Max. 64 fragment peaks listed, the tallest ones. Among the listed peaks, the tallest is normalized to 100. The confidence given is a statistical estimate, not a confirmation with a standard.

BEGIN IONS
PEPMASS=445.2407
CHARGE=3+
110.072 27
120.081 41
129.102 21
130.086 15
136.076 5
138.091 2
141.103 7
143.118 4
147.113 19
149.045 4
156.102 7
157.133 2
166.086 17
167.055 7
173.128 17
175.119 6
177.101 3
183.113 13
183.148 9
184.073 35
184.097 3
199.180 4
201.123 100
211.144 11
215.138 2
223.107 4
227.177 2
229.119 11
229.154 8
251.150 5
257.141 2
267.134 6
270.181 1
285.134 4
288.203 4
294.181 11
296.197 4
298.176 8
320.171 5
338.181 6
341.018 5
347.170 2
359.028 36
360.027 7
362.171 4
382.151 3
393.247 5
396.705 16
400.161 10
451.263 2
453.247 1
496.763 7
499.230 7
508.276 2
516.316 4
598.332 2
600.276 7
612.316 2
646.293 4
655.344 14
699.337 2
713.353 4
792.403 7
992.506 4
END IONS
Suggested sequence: DLISLHFDVFK
Certainty: 99%
Next best: none
Molecular formula: C64H96N14O17; Monoisotopic mass: 1332.7078 Da; Precursor mass error: -5.6 ppm; Intensity explained: 56%; Bond coverage: 9 of 10; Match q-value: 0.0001; From protein: Vacuolar protein sorting-associated protein (NCU05837, Q7S5K6); Measured neutral mass: 1332.700 Da
Matched peaks: 110.07 Imm-H, 120.08 Imm-F, 129.10 y1-H2O, 130.09 y1-NH3, 147.11 y1, 199.18 internal LI-CO, 201.12 a2, 227.18 internal LI, 229.12 b2, 251.15 internal LH, 257.14 internal HF-CO, 285.13 internal HF, 294.18 y2, 320.17 internal SLH-H2O, 338.18 internal SLH, 362.17 internal FDV, 393.25 y3, 396.71 y6++, 400.16 internal HFD, 451.26 internal ISLH, 453.25 y7++, 496.76 y8++, 499.23 internal HFDV, 508.28 y4, 655.34 y5, 792.40 y6

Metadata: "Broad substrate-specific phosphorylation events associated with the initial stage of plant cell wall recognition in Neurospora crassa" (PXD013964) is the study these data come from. The sample comes from Neurospora crassa. Experimental condition: strain: FGSC 2489; genotype: wild type; medium: Vogel's salts, pre-grown on 2% sucrose; treatment: glucomannodextrins; dose: 2 mM; time: 2 minute. Protease for the digest: trypsin. Note that the instrument was Q Exactive.